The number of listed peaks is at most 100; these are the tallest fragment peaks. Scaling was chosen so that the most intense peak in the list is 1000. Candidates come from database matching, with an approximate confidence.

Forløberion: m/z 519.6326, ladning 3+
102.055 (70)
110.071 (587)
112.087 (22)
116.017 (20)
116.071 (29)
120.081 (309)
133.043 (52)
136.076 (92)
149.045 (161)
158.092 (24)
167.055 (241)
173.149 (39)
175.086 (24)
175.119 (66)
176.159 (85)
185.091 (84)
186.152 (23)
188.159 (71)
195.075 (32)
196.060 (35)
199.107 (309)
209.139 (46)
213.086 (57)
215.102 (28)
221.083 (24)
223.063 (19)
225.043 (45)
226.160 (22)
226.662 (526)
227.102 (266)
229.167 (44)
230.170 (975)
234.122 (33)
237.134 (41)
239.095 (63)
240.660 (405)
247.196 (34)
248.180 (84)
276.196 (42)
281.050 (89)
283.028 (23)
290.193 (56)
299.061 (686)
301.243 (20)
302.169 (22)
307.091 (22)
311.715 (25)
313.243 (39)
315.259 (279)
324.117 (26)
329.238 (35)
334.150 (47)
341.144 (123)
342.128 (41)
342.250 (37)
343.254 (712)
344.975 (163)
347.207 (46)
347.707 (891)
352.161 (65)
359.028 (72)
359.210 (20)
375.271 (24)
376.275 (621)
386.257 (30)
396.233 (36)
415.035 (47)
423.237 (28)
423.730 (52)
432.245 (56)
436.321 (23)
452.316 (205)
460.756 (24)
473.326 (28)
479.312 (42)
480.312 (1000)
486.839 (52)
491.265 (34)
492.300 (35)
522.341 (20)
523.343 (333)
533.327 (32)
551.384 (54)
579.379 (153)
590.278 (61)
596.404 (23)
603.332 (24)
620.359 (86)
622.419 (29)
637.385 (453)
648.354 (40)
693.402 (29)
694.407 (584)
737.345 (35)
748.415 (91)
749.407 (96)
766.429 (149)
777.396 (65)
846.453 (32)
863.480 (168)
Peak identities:
y1	376.275
y2	523.343
y3	637.385
y4	766.429
y5	863.480
y5^2	432.245
b1	343.254
b2	480.312
b2^2	240.660
b3	579.379
b3^2	290.193
b4	694.407
b4^2	347.707
b5^2	396.233
b6^2	460.756
y3-NH3	620.359
y4-H2O	748.415
y4-NH3	749.407
y5-NH3	846.453
y5-H2O^2	423.237
y5-NH3^2	423.730
a1	315.259
a2	452.316
a3	551.384
internal-DP-CO	185.091
internal-PE-CO	199.107
internal-HV-CO	209.139
internal-DP	213.086
internal-VD	215.102
internal-PE	227.102
internal-HV	237.134
internal-DPE-H2O	324.117
internal-PEN	341.144
internal-DPE	342.128
internal-HVD	352.161
imm(E)	102.055
imm(H)	110.071
imm(F)	120.081
intact tag	230.170
Sequence: (+229.16)-LHVDPENFK(+229.16) (confidence 99%)
Chemical formula: C66[13C]8H115N15[15N]2O19; Theoretical neutral mass: 1555.8764 Da; Bonds covered: 8 of 8; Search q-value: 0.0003; Source protein: Hemoglobin subunit beta (HBB, P02070); Measured neutral mass: 1555.876 Da; Order taken from the database: none

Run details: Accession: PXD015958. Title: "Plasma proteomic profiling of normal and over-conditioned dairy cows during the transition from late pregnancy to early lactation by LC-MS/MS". Material from Bos taurus was analysed. The sample: strain: Holstein; material: blood plasma. Digestion protease: trypsin. Instrument for these spectra: Q Exactive Plus.